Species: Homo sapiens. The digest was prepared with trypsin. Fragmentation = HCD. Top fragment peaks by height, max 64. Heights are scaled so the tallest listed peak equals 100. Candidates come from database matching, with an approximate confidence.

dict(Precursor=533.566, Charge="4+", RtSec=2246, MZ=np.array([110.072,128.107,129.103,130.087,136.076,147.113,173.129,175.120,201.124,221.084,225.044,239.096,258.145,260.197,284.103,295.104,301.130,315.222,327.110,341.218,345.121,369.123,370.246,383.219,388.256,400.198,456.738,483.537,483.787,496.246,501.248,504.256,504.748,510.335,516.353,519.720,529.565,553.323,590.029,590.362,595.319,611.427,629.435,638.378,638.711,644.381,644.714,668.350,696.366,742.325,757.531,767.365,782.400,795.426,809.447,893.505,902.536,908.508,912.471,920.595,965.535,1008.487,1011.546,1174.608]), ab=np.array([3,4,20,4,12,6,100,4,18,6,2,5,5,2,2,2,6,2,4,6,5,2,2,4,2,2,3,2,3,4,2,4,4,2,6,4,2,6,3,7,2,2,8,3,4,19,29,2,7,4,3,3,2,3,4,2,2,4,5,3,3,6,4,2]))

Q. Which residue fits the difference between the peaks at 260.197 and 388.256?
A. Gap 128.059: glutamine (Q), residue mass 128.059.

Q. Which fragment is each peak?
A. 147.113 y1 +K | 260.197 y2 +L | 388.256 y3 +Q | 516.353 y4 +K | 629.435 y5 +L | 315.222 y5^2 | 757.531 y6 +K | 920.595 y7 +Y | 510.335 y8^2 +V | 590.029 y14^3 | 644.381 y15^3 +Y | 483.537 y15^4 | 201.124 b2 +SI | 501.248 b4 +YH | 129.103 y1-H2O | 130.087 y1-NH3 | 370.246 y3-H2O | 965.535 b8-H2O | 173.129 a2 | 301.130 int. YH | 400.198 int. YHV | 110.072 H immonium | 136.076 Y immonium | 483.787 y15^4 iso1 | 590.362 y14^3 iso1 | 644.714 y15^3 iso1

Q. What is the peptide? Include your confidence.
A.
1) SIYHVRNIEVYKLKQLK (high)